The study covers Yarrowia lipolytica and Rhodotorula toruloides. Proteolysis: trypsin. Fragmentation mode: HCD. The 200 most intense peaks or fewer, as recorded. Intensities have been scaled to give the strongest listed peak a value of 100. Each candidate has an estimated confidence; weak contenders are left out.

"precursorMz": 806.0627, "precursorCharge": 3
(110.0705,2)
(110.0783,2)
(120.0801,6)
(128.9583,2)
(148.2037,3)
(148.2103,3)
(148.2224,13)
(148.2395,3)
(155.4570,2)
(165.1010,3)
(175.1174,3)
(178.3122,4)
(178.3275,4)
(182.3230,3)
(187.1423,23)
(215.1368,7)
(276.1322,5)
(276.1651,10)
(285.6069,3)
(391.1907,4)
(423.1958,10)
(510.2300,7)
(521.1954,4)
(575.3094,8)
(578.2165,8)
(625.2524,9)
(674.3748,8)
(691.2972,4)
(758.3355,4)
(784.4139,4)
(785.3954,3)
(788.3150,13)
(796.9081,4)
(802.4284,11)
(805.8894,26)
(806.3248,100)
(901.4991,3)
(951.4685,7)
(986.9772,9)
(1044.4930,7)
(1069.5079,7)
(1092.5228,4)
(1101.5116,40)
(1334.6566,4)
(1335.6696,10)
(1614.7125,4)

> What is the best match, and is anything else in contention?
TINDALRPM[Oxidation]DAEDGVQVALDTR
Probability correct: 95%

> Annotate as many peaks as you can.
175.1174: y1+, 276.1651: y2+, 391.1907: y3+, 575.3094: y5+, 674.3748: y6+, 802.4284: y7+, 901.4991: y8+, 951.4685: y17++, 986.9772: y18++, 1044.4930: y19++, 1101.5116: y20++, 215.1368: b2+, 784.4139: b7+, 758.3355: b14++, 1614.7125: b15+, 785.3954: y7-NH3+, 1092.5228: y20-H2O++, 187.1423: a2+

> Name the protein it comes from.
Aspartate--tRNA ligase, cytoplasmic (AAT19DRAFT_14258, A0A2T0AB94, Rhodotorula toruloides), residues 286 to 307; number of other genes with the same peptide: 1.